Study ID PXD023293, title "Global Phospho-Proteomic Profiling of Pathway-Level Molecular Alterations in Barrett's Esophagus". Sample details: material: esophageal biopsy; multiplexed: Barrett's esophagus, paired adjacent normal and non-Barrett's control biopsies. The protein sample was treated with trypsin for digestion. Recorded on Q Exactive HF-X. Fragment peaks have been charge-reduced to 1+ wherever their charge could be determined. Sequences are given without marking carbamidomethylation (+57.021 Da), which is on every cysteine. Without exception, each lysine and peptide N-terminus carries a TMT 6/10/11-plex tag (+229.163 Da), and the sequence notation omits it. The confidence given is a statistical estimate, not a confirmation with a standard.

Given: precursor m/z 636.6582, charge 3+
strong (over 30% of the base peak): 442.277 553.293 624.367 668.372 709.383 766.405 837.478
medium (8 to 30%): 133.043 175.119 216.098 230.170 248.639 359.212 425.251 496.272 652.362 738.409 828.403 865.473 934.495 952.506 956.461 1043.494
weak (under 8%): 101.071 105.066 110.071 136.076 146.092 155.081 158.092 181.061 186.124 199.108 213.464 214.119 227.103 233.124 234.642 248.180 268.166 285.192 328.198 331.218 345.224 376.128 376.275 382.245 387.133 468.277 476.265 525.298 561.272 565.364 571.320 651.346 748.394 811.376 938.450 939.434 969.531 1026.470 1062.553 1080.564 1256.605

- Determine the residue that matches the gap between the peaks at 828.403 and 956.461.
  Taking the difference yields 128.058, in agreement with glutamine (Q), residue mass 128.059.

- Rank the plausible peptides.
  #1 EHGVGGVSQCPEPGLR: secure

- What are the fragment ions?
  175.119 y1, 345.224 y3, 442.277 y4, 571.320 y5, 668.372 y6, 828.403 y7, 956.461 y8, 1043.494 y9, 1256.605 y12, 359.212 b1, 496.272 b2, 248.639 b2^2, 553.293 b3, 652.362 b4, 709.383 b5, 766.405 b6, 865.473 b7, 952.506 b8, 1080.564 b9, 158.092 y1-NH3, 328.198 y3-NH3, 425.251 y4-NH3, 651.346 y6-NH3, 811.376 y7-NH3, 938.450 y8-H2O, 939.434 y8-NH3, 1026.470 y9-NH3, 748.394 b6-H2O, 934.495 b8-H2O, 1062.553 b9-H2O, 331.218 a1, 468.277 a2, 525.298 a3, 624.367 a4, 738.409 a6, 837.478 a7, 155.081 internal PG, 199.108 internal PE-CO, 214.119 internal GVG, 216.098 internal SQ, 227.103 internal PE, 268.166 internal PGL, 376.128 internal SQC, 387.133 internal CPE, 101.071 imm. Q, 110.071 imm. H, 133.043 imm. C(cam), 230.170 cleaved tag